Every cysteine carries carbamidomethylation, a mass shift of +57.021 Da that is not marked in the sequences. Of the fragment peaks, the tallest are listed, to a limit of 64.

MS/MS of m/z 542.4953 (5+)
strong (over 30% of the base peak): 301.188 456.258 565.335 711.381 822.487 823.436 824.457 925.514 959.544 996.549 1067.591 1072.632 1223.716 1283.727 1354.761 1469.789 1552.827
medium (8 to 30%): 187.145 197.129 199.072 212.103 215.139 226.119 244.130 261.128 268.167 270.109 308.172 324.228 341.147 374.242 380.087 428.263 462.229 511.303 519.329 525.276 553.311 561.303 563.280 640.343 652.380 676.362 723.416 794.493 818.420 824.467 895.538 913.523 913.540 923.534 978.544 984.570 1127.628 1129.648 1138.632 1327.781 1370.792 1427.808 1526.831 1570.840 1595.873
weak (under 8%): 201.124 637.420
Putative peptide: RIGEPVAVHLGPGADTAAATLAEHGAVK
P(correct): 0.99
Modifications: none
Formula: C118H194N36O37
Calculated monoisotopic mass: 2707.4406 Da
Bond coverage: 20 of 27
Protein match: Acryloyl-CoA reductase electron transfer subunit beta (acrA, A0ABY3ZAH2)
Taxon: Streptomyces rimosus
Order not fixed by the main ion series: R1-E4, P12-G13, G25-K28
Identified fragments: int(TL-CO) at 187.145, int(PV) at 197.129, int(GPG) at 212.103, int(TL) at 215.139, int(PGA) at 226.119, int(TAA) at 244.130, int(PVA) at 268.167, int(AVH) at 308.172, int(PGAD) at 341.147, y4+ at 374.242, a4+ at 428.263, b4+ at 456.258, y5+ at 511.303, b5+ at 553.311, y12-NH3++ at 561.303, b11++ at 565.335, y6+ at 640.343, b6+ at 652.380, y7+ at 711.381, b7+ at 723.416, a8+ at 794.493, b8+ at 822.487, y8+ at 824.467, y9+ at 925.514, b9+ at 959.544, y10-H2O+ at 978.544, y10+ at 996.549, y11+ at 1067.591, b10+ at 1072.632, b11+ at 1129.648, y12+ at 1138.632, b13+ at 1283.727, b14+ at 1354.761, b15+ at 1469.789, b16-H2O+ at 1552.827, b16+ at 1570.840

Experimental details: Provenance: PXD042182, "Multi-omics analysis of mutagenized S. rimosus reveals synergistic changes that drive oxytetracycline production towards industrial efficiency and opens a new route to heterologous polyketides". This sample is of Streptomyces rimosus subsp. rimosus origin. Sample conditions: material: cells. Digestion: trypsin. The instrument was Q Exactive HF. Charge deconvolution was applied to those fragments whose charge was readable.